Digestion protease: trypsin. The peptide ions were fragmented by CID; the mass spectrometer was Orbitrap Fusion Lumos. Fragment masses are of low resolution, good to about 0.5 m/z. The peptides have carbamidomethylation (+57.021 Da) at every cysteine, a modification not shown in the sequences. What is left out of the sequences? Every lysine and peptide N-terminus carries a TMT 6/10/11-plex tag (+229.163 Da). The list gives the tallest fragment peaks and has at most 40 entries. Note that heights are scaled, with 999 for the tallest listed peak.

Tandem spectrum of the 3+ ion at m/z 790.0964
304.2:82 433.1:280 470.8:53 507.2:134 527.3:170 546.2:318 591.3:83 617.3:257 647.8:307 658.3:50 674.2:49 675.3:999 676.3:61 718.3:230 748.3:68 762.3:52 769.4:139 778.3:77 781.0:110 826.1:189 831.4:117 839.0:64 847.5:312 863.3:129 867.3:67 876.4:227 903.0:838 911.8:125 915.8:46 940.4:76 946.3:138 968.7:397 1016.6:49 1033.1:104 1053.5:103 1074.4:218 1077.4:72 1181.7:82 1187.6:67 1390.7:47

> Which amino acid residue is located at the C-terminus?
Arginine, i.e. R.

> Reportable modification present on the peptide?
No modification to report.

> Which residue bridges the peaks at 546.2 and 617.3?
The distance between the peaks is 71.1, which fits the residue mass of alanine (A), 71.0.

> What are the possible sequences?
MAGSVPPALQLQDLTALEER
Conf.: high, 99%

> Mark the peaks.
b5	675.3
b16-18^2+	903.0
b17^2+	968.7
y4	546.2
y15^2+	847.5
b11^2+	647.8
y3	433.1
y5	617.3
y6	718.3
b15^2+	876.4
y9	1074.4
b14^2+	826.1
b9^2+	527.3
b13^2+	769.4
y8	946.3
b16^2+	911.8
y7	831.4
b18^2+	1033.1
b9	1053.5
b10^2+	591.3
b10	1181.7
y2	304.2
y10	1187.6
b15-18^2+	867.3
b5 isotope	676.3
b8^2+	470.8

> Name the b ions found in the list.
b5, b8, b9, b10, b11, b13, b14, b15, b16, b17 and b18.

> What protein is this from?
Aspartate dehydrogenase domain-containing protein (Aspdh, Q9DCQ2), residues 51 to 70.

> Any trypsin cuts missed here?
No missed cleavages.